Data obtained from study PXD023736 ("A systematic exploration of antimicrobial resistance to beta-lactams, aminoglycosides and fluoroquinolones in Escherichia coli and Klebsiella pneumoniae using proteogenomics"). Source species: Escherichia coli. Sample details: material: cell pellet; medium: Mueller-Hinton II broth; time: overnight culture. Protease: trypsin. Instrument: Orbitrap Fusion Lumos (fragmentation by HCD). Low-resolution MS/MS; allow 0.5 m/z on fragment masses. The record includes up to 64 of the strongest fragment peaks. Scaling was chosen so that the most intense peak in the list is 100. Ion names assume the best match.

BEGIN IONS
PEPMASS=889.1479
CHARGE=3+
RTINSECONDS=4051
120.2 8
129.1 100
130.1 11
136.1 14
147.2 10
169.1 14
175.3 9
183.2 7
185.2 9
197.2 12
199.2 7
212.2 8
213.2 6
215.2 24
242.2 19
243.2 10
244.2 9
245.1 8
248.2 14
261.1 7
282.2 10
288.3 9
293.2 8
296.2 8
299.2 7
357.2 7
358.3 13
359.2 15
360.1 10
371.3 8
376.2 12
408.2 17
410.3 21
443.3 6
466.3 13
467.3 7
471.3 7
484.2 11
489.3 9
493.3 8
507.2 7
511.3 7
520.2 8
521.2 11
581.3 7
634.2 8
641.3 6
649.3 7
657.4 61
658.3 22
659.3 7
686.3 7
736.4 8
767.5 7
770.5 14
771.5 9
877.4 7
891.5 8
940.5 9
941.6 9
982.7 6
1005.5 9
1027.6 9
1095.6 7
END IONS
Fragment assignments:
y1 147.2
y2 248.2
y3 376.2
y4 489.3
y6 657.4
y7 770.5
y9 940.5
y10 1027.6
y14^2 767.5
b3 371.3
b4 484.2
b7 891.5
b17^2 1005.5
y1-H2O 129.1
y3-H2O 358.3
y3-NH3 359.2
b4-H2O 466.3
b5-H2O 581.3
a2 215.2
imm F 120.2
imm Y 136.1
y6 isotope 658.3
y7 isotope 771.5
Sequence: ELKLDYELKPM[+15.9949]DFSGIIPALQTK, firm, 99%
Chemical formula: C122H197N27O37S; Precursor error: +5.0 ppm; Bond coverage: 12 of 22; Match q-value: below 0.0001; Measured neutral mass: 2664.422 Da; Order not shown by the fragments: E1-K3, D5-E7, L8-K9, P10-F13, G15-I16, P18-A19